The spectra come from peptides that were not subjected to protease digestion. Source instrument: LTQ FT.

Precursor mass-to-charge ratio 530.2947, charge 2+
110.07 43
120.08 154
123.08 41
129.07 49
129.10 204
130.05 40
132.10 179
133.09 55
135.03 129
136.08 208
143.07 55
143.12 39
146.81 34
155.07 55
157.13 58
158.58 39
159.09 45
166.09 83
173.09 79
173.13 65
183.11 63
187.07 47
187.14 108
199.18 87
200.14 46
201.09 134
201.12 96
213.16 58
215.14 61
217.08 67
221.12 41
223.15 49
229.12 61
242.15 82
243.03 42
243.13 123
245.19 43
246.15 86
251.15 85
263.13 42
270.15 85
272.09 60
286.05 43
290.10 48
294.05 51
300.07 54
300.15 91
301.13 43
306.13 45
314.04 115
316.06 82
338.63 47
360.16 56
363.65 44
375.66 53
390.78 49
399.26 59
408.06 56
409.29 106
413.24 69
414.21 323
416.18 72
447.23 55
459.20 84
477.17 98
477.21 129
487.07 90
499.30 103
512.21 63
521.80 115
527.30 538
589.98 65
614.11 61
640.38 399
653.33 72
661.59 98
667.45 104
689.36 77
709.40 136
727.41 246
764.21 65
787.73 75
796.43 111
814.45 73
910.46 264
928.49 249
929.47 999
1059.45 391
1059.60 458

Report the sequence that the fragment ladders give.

Precursor m/z = 530.2947, charge = 2+, neutral mass = 1058.575 Da.

b series (read from the N-terminus; start 1.007, a proton):
b ion 414.21: +413.20 = an unresolved gap
b ion 527.30: +113.09 = L/I
b ion 640.38: +113.08 = L/I
b ion 727.41: +87.03 = S
b ion 814.45: +87.04 = S
b ion 928.49: +114.04 = N
End of the b ladder to MH+ - H2O: 113.08 = L/I

So far the sequence reads [413.20 Da]LLSSNL, with masses in place of the unread parts. Any L could be I.

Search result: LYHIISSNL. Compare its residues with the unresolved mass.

Gap 413.20 -> LYH (413.206)
Whole peptide: calculated 1058.576 Da, measured 1058.575.

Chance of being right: 99%
Fragment ions:
132.10	y(1) +L
246.15	y(2) +N
414.21	b(3) +LYH
527.30	b(4) +I
640.38	b(5) +I
727.41	b(6) +S
814.45	b(7) +S
928.49	b(8) +N
229.12	y(2)-NH3
929.47	y(8)-NH3
709.40	b(6)-H2O
796.43	b(7)-H2O
499.30	a(4)
110.07	H immonium
136.08	Y immonium